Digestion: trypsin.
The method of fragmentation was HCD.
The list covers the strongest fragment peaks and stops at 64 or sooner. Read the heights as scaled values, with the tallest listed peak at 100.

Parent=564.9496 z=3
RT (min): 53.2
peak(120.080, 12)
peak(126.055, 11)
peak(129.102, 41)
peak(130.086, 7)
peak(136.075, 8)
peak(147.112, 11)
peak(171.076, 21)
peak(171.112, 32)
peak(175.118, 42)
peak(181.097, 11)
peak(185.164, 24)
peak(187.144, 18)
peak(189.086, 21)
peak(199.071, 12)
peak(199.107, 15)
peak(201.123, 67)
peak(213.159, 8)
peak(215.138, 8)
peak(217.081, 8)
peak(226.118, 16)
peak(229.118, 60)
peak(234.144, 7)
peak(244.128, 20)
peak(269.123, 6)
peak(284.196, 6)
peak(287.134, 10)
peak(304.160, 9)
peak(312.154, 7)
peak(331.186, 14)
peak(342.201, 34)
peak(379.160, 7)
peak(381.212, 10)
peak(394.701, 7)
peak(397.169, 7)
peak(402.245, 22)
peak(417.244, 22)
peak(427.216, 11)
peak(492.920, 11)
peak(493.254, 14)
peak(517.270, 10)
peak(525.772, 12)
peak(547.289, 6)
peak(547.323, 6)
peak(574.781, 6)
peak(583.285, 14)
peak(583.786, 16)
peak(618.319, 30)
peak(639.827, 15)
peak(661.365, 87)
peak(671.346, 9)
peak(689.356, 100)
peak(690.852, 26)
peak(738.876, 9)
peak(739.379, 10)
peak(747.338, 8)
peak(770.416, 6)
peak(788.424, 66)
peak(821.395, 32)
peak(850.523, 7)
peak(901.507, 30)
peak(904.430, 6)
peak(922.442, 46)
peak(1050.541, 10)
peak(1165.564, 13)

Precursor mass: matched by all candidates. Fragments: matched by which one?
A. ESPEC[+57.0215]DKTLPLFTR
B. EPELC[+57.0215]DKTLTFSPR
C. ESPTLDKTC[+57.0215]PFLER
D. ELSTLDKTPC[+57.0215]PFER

Best fit: C

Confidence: 99%
Peak annotations:
- immonium F, 120.080
- y1+, 175.118
- a2+, 189.086
- b2-H2O+, 199.071
- b2+, 217.081
- y2-NH3+, 287.134
- y2+, 304.160
- y5++, 331.186
- b4-H2O+, 397.169
- y3+, 417.244
- internal-PTLD, 427.216
- y12+++, 492.920
- y12+++ 13C, 493.254
- y8++, 525.772
- y4-NH3+, 547.289
- y9++, 583.285
- y9++ 13C, 583.786
- y10++, 639.827
- y5+, 661.365
- y12++, 738.876
- y12++ 13C, 739.379
- y6+, 821.395
- y7-H2O+, 904.430
- y7+, 922.442
- y8+, 1050.541
- y9+, 1165.564